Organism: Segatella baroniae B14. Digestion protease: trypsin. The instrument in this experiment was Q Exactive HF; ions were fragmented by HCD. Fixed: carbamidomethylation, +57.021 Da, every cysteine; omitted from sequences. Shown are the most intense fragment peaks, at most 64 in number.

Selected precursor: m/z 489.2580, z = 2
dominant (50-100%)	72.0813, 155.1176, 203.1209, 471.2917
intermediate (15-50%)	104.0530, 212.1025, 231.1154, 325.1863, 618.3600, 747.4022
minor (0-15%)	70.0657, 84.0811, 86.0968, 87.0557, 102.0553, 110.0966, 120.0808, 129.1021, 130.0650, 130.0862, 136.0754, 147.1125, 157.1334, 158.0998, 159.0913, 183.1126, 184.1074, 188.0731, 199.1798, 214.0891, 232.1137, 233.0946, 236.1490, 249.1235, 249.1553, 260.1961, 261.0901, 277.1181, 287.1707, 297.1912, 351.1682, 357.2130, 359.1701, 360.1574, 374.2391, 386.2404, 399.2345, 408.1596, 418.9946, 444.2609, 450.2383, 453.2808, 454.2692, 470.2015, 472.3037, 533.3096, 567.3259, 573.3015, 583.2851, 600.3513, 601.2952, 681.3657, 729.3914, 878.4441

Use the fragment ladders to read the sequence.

From precursor m/z 489.2580 and charge 2+, the neutral mass comes to 976.501 Da.

y ions, from the C-terminus, starting at water plus a proton (19.018):
y1 147.1125: +128.0947 = K
y2 260.1961: +113.0836 = L/I
y3 374.2391: +114.0430 = N
y4 471.2917: +97.0526 = P
y5 618.3600: +147.0683 = F
y6 747.4022: +129.0422 = E
y7 878.4441: +131.0419 = M
Last y ion to whole peptide (MH+): 99.06 = V

Start at 1.007 (a proton) and follow the b series from the N-terminus:
b2 231.1154: +230.1081 = a gap that may be E + T, or M + V (this step gives no order)
b3 360.1574: +129.0420 = E

The sequence assigned to this spectrum is VMEFPNIK, and its computed mass is 976.505 Da. The steps do not tell L from I, so the letters chosen there are not shown by the ladders.

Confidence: 0.99
Annotation: [(70.0657, "P immonium"), (72.0813, "V immonium"), (84.0811, "K-NH3 immonium"), (86.0968, "L/I immonium"), (87.0557, "N immonium"), (102.0553, "E immonium"), (104.0530, "M immonium"), (120.0808, "F immonium"), (129.1021, "y(1)-H2O+"), (130.0862, "y(1)-NH3+"), (147.1125, "y(1)+"), (184.1074, "int PN-CO"), (203.1209, "a(2)+"), (212.1025, "int PN"), (231.1154, "b(2)+"), (233.0946, "int ME-CO"), (236.1490, "y(4)++"), (249.1235, "int EF-CO"), (260.1961, "y(2)+"), (261.0901, "int ME"), (277.1181, "int EF"), (325.1863, "int PNI"), (357.2130, "y(3)-NH3+"), (359.1701, "int FPN"), (360.1574, "b(3)+"), (374.2391, "y(3)+"), (408.1596, "int MEF"), (453.2808, "y(4)-H2O+"), (454.2692, "y(4)-NH3+"), (471.2917, "y(4)+"), (618.3600, "y(5)+"), (729.3914, "y(6)-H2O+"), (747.4022, "y(6)+"), (878.4441, "y(7)+")]